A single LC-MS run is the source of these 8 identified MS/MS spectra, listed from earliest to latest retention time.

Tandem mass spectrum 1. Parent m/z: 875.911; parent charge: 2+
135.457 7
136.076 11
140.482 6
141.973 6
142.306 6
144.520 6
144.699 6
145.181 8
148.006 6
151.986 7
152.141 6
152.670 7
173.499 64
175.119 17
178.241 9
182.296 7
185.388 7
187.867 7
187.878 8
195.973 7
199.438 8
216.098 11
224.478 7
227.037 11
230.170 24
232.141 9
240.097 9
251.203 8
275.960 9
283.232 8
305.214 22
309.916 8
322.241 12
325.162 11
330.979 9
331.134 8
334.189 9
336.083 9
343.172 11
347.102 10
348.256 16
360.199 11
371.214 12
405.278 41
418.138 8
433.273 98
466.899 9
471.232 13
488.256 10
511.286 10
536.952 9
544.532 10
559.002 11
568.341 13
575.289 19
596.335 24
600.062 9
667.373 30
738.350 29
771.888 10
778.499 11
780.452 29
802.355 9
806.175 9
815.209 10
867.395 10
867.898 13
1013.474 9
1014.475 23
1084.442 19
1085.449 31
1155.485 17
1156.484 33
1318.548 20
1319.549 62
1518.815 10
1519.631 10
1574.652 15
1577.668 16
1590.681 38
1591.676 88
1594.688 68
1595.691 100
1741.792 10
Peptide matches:
1. [+304.2071]-QYAGC[+57.0215]EYSQQGR: 0.99
Calculated mass: 1749.8065 Da
Matched intensity: 31%
Organism: Rattus norvegicus
Order taken from the database: G4-C5
Fragment ions:
* 136.076 = imm. Y
* 175.119 = y1
* 232.141 = y2
* 305.214 = cleaved tag
* 343.172 = y3-NH3
* 347.102 = internal GC[+57.0215]E
* 360.199 = y3
* 405.278 = a1
* 418.138 = internal AGC[+57.0215]E
* 433.273 = b1
* 471.232 = y4-NH3
* 488.256 = y4
* 568.341 = a2
* 575.289 = y5
* 596.335 = b2
* 667.373 = b3
* 738.350 = y6
* 867.395 = y7
* 1013.474 = b6
* 1084.442 = y9
* 1155.485 = y10
* 1318.548 = y11

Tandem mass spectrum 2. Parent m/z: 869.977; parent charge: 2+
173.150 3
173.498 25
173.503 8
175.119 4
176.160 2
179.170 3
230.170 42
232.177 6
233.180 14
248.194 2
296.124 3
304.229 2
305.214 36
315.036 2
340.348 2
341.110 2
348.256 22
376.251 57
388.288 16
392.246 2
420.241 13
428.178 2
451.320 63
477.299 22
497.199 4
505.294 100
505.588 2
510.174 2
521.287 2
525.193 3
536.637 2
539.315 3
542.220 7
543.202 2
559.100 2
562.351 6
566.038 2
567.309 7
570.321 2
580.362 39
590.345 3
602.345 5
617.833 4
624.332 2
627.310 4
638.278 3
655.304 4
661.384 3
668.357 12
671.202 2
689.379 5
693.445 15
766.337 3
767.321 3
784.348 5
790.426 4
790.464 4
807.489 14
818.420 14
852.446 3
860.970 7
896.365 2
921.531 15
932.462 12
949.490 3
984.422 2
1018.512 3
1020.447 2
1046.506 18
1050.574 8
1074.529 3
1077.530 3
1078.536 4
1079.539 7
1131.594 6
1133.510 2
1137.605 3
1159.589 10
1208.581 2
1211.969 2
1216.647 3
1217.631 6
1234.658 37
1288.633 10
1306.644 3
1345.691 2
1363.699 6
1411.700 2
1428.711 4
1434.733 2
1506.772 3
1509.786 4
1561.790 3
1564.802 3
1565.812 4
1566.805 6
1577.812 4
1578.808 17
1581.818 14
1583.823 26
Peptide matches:
1. [+304.2071]-AEPSENNLEK[+304.2071]: 0.99
Calculated mass: 1737.9394 Da
Matched intensity: 62%
Organism: Rattus norvegicus
Order taken from the database: none
Fragment ions:
* 305.214 = cleaved tag
* 348.256 = a1
* 376.251 = b1
* 428.178 = internal PSEN
* 451.320 = y1
* 477.299 = a2
* 505.294 = b2
* 542.220 = internal PSENN
* 562.351 = y2-H2O
* 580.362 = y2
* 602.345 = b3
* 617.833 = y8++
* 655.304 = internal PSENNL
* 661.384 = a4
* 689.379 = b4
* 693.445 = y3
* 790.426 = a5
* 790.464 = y4-NH3
* 807.489 = y4
* 818.420 = b5
* 860.970 = precursor-H2O++
* 921.531 = y5
* 932.462 = b6
* 1018.512 = a7
* 1046.506 = b7
* 1050.574 = y6
* 1131.594 = a8
* 1137.605 = y7
* 1159.589 = b8
* 1216.647 = y8-H2O
* 1217.631 = y8-NH3
* 1234.658 = y8
* 1288.633 = b9
* 1345.691 = y9-H2O
* 1363.699 = y9

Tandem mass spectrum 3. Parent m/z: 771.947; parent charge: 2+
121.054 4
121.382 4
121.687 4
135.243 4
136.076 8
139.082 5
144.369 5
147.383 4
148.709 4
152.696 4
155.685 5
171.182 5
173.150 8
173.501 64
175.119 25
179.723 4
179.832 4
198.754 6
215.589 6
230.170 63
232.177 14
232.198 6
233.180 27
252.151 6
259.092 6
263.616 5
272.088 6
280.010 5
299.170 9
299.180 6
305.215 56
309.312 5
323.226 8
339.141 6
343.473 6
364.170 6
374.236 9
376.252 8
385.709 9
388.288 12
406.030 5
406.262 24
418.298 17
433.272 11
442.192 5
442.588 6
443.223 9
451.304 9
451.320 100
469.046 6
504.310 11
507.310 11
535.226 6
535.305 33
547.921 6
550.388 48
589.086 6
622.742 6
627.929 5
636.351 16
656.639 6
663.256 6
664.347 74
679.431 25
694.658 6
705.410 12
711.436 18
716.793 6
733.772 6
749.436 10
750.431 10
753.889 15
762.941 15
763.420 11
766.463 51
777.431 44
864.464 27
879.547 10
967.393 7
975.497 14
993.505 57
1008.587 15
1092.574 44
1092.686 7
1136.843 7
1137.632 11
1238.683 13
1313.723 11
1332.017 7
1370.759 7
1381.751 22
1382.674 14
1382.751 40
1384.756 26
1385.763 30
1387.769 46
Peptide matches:
1. [+304.2071]-TEEISEVK[+304.2071]: 0.99
Calculated mass: 1541.8798 Da
Matched intensity: 45%
Organism: Rattus norvegicus
Order taken from the database: none
Fragment ions:
* 259.092 = internal EE
* 305.215 = cleaved tag
* 406.262 = b1
* 451.320 = y1
* 507.310 = a2
* 535.305 = b2
* 550.388 = y2
* 636.351 = a3
* 664.347 = b3
* 679.431 = y3
* 749.436 = y4-NH3
* 762.941 = precursor-H2O++
* 766.463 = y4
* 777.431 = b4
* 864.464 = b5
* 879.547 = y5
* 975.497 = b6-H2O
* 993.505 = b6
* 1008.587 = y6
* 1092.574 = b7
* 1137.632 = y7

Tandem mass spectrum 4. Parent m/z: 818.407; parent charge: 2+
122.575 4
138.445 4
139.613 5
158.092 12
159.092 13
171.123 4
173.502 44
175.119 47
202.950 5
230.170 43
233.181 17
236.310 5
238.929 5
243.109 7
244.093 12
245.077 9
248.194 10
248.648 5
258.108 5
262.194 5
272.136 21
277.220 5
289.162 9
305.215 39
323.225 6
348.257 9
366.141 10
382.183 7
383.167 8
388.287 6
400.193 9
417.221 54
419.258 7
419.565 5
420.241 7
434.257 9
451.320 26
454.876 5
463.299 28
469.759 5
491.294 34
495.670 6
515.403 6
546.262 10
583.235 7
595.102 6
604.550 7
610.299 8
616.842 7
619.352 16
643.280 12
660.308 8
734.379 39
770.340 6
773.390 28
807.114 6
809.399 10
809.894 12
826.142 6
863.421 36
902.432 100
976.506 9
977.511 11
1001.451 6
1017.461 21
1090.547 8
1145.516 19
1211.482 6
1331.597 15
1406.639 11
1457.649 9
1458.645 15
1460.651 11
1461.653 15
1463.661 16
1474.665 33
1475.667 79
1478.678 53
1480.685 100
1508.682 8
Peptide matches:
1. [+304.2071]-WQDELNEQNR: 0.99
Calculated mass: 1634.7973 Da
Matched intensity: 47%
Organism: Rattus norvegicus
Order taken from the database: none
Fragment ions:
* 158.092 = y1-NH3
* 159.092 = imm. W
* 175.119 = y1
* 243.109 = internal QN
* 244.093 = internal QD
* 245.077 = internal DE
* 258.108 = internal EQ
* 272.136 = y2-NH3
* 289.162 = y2
* 305.215 = cleaved tag
* 400.193 = y3-NH3
* 417.221 = y3
* 463.299 = a1
* 491.294 = b1
* 546.262 = y4
* 619.352 = b2
* 643.280 = y5-NH3
* 660.308 = y5
* 734.379 = b3
* 773.390 = y6
* 809.399 = precursor-H2O++
* 809.894 = precursor-NH3++
* 863.421 = b4
* 902.432 = y7
* 976.506 = b5
* 977.511 = b5 M+1
* 1017.461 = y8
* 1090.547 = b6
* 1145.516 = y9

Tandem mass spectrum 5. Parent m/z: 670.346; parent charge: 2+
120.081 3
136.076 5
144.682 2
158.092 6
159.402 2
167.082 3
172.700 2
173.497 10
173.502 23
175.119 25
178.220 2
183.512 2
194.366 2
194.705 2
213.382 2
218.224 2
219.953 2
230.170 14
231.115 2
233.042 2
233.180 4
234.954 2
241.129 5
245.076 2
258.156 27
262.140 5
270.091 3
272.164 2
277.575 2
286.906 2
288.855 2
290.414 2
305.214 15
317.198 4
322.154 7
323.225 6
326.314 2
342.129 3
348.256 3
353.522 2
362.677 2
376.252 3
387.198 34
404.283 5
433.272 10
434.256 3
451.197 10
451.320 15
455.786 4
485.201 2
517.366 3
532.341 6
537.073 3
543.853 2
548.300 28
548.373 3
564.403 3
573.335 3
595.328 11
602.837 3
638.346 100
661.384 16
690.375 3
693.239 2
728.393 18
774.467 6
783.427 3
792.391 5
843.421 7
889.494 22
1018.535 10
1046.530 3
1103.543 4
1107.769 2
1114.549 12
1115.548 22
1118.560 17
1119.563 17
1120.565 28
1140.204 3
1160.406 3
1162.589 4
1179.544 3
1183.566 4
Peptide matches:
1. [+304.2071]-QDILDEM[+15.9949]R: 0.99
Calculated mass: 1338.6774 Da
Matched intensity: 51%
Organism: Rattus norvegicus
Order taken from the database: none
Fragment ions:
* 158.092 = y1-NH3
* 175.119 = y1
* 258.156 = y2-CH4SO
* 305.214 = cleaved tag
* 322.154 = y2
* 387.198 = y3-CH4SO
* 433.272 = b1
* 451.197 = y3
* 548.300 = b2
* 638.346 = precursor-CH4SO++
* 661.384 = b3
* 728.393 = y6-CH4SO
* 774.467 = b4
* 792.391 = y6
* 843.421 = y7-CH4SO
* 889.494 = b5
* 1018.535 = b6

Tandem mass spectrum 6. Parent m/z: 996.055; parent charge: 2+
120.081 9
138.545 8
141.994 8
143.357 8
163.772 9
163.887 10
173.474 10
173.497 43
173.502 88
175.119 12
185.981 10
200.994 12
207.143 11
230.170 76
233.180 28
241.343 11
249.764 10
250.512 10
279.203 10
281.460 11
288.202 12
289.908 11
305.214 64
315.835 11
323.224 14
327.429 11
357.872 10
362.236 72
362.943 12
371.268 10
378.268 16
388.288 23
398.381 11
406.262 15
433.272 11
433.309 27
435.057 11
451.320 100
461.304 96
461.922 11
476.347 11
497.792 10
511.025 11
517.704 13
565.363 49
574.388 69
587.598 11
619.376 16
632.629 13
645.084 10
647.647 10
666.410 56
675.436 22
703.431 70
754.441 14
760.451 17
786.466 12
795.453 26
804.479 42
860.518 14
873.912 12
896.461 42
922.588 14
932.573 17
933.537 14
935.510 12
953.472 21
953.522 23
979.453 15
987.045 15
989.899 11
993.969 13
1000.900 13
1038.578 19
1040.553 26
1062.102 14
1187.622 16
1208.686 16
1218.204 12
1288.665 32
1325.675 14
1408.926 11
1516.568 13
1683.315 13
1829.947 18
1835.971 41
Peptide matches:
1. [+304.2071]-GVLETFSGTETNK[+304.2071]: 0.99
Calculated mass: 1990.0868 Da
Matched intensity: 46%
Organism: Rattus norvegicus
Order taken from the database: G8-T9
Fragment ions:
* 120.081 = imm. F
* 305.214 = cleaved tag
* 362.236 = b1
* 433.309 = a2
* 451.320 = y1
* 461.304 = b2
* 565.363 = y2
* 574.388 = b3
* 666.410 = y3
* 675.436 = a4
* 703.431 = b4
* 786.466 = b5-H2O
* 795.453 = y4
* 804.479 = b5
* 933.537 = b6-H2O
* 935.510 = y6-H2O
* 953.522 = y6
* 987.045 = precursor-H2O++
* 1038.578 = b7
* 1040.553 = y7
* 1187.622 = y8
* 1288.665 = y9

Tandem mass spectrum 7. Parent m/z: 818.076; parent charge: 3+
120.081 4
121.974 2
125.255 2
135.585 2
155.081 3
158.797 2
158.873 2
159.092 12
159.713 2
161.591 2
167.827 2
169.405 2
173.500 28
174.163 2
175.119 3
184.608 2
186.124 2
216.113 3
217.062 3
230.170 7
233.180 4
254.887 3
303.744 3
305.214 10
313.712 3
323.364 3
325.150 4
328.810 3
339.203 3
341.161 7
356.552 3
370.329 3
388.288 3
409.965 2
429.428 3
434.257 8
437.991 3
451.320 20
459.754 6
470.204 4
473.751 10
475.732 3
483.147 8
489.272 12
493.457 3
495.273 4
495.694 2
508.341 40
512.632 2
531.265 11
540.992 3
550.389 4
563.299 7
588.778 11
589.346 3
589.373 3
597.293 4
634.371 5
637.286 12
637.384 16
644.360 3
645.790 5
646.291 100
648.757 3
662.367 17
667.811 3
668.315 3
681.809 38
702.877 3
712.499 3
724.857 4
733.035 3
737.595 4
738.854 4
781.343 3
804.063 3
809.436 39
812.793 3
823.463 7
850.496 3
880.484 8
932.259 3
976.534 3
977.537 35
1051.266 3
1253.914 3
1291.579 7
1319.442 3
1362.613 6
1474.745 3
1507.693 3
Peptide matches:
1. [+304.2071]-EEVFHDDDAIPGWEGK[+304.2071]: 0.99
Calculated mass: 2451.2203 Da
Matched intensity: 69%
Organism: Rattus norvegicus
Order taken from the database: none
Fragment ions:
* 120.081 = imm. F
* 155.081 = internal PG
* 159.092 = imm. W
* 305.214 = cleaved tag
* 339.203 = internal AIPG
* 341.161 = internal PGW
* 434.257 = b1
* 451.320 = y1
* 470.204 = internal PGWE
* 473.751 = b5++
* 483.147 = internal HDDD
* 489.272 = y6++
* 508.341 = y2
* 531.265 = b6++
* 563.299 = b2
* 588.778 = b7++
* 634.371 = a3
* 637.286 = b8-H2O++
* 637.384 = y3
* 644.360 = b3-H2O
* 646.291 = b8++
* 662.367 = b3
* 681.809 = b9++
* 809.436 = b4
* 823.463 = y4
* 880.484 = y5
* 977.537 = y6
* 1291.579 = b8
* 1362.613 = b9

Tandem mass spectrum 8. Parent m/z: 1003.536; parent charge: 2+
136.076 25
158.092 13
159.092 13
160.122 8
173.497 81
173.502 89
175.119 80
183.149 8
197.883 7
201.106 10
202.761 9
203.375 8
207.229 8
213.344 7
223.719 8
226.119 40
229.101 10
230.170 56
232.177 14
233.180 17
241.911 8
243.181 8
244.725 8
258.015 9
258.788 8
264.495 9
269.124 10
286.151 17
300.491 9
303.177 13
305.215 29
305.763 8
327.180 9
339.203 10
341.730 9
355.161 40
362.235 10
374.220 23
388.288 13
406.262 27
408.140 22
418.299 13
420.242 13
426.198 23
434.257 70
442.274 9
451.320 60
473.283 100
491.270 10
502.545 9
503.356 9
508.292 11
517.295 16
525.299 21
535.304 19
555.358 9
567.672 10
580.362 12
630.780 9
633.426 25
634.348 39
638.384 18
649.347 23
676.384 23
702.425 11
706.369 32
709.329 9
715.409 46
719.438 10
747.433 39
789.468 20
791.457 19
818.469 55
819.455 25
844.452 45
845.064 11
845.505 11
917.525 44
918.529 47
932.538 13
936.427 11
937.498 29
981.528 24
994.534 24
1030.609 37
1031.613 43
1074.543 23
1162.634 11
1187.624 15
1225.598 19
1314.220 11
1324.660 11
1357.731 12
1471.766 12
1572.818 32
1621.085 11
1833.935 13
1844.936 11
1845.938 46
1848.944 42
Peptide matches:
1. [+304.2071]-ETNGLLTEELEGLQR: 0.99
Calculated mass: 2005.0652 Da
Matched intensity: 32%
Order taken from the database: T7-E8, L10-E11, G12-L13
Fragment ions:
* 158.092 = y1-NH3
* 175.119 = y1
* 286.151 = y2-NH3
* 303.177 = y2
* 305.215 = cleaved tag
* 406.262 = a1
* 434.257 = b1
* 473.283 = y4
* 517.295 = b2-H2O
* 535.304 = b2
* 649.347 = b3
* 706.369 = b4
* 715.409 = y6
* 791.457 = a5
* 819.455 = b5
* 844.452 = y7
* 932.538 = b6
* 994.534 = precursor-H2O++
* 1074.543 = y9
* 1162.634 = b8
* 1187.624 = y10
* 1357.731 = y12
* 1471.766 = y13
* 1572.818 = y14

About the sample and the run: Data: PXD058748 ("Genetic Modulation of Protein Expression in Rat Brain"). Sample from Rattus norvegicus. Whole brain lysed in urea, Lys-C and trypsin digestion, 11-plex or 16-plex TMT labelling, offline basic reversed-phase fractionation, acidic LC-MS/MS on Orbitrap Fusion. Sample details: material: whole brain. The protease used was trypsin. Instrument: Orbitrap Fusion, HCD.